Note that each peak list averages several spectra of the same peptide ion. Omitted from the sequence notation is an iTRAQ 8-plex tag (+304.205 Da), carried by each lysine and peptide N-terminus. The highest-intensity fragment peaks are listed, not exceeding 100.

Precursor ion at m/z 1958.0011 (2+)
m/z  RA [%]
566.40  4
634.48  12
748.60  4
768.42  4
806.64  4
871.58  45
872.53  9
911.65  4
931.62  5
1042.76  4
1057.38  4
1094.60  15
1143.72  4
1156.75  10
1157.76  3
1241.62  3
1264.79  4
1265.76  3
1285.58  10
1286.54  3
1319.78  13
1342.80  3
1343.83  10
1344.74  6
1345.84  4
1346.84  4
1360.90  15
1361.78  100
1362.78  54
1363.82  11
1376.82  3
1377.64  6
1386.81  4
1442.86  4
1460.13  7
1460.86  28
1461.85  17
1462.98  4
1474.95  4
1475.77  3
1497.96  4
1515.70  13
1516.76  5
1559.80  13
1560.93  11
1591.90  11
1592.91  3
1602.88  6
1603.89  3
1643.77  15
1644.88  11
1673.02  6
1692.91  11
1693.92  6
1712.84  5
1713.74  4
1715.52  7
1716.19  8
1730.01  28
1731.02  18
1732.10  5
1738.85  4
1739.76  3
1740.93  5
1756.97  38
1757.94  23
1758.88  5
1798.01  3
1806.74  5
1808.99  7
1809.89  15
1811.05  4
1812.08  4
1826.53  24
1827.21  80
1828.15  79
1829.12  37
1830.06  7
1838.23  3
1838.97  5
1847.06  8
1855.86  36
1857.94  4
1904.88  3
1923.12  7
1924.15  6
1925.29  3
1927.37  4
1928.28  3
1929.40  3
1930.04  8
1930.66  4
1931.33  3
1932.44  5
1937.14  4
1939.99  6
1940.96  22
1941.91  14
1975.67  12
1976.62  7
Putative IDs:
1. TIDNFFNETEQLAFNPGLVVPGIYYSDDK 0.99
Mods: only the fixed ones | Share of listed intensity explained: 61% | Protein match: Catalase-3 (CAT3, Q42547) | Protein's organism: Arabidopsis thaliana
Assigned peaks:
566.40 → y2
634.48 → b3
748.60 → b4
768.42 → y4
931.62 → y5
1042.76 → b6
1094.60 → y6
1156.75 → b7
1157.76 → b7 isotope
1264.79 → y8
1265.76 → y8 isotope
1285.58 → b8
1286.54 → b8 isotope
1343.83 → y9-H2O
1361.78 → y9
1362.78 → y9 isotope
1386.81 → b9
1442.86 → y10-H2O
1460.86 → y10
1461.85 → y10 isotope
1515.70 → b10
1516.76 → b10 isotope
1559.80 → y11
1560.93 → y11 isotope
1643.77 → b11
1644.88 → b11 isotope
1673.02 → y12
1730.01 → y13
1731.02 → y13 isotope
1738.85 → b12-H2O
1739.76 → b12-H2O isotope
1756.97 → b12
1757.94 → b12 isotope
1808.99 → y14-H2O
1809.89 → b13-H2O
1827.21 → y14
1828.15 → y14 isotope
1923.12 → y15-H2O
1940.96 → y15
1941.91 → y15 isotope

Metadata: The sample originates from Arabidopsis thaliana. Ion dissociation was performed by CID. Fragment masses are of low resolution, good to about 0.5 m/z.